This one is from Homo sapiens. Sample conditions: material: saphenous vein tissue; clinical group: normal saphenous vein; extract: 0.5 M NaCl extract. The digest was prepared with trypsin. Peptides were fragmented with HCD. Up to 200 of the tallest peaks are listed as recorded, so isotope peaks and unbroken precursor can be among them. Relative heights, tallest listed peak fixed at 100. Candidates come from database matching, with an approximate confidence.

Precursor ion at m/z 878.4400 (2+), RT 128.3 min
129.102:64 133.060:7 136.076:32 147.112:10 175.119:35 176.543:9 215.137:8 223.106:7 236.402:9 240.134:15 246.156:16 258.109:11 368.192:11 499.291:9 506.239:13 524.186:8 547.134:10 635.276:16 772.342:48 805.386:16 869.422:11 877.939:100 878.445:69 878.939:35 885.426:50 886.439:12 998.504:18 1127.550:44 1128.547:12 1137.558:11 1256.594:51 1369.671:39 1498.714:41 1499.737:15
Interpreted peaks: 175.12 is y1 +R, 246.16 is y2 +A, 506.24 is y4 +ME, 635.28 is y5 +E, 772.34 is y6 +H, 885.43 is y7 +L, 998.50 is y8 +I, 1127.55 is y9 +E, 1256.59 is y10 +E, 1369.67 is y11 +L, 1498.71 is y12 +E, 499.29 is b4, 805.39 is y13-NH3²⁺, 240.13 is b2-NH3, 368.19 is b3-H2O, 869.42 is p-NH3²⁺, 877.94 is p²⁺, 258.11 is QE internal, 878.45 is p²⁺ iso1, 878.94 is p²⁺ iso2, 1128.55 is y9 iso1
Proposed peptides:
- KQELEEILHEMEAR with an M+1 precursor, 0.90
Chemical formula: C74H123N21O26S | Calculated monoisotopic mass: 1753.8669 Da | Matched intensity: 76% | From protein: Myosin-11 (MYH11, P35749) | Precursor neutral mass: 1754.865 Da (M+1 peak)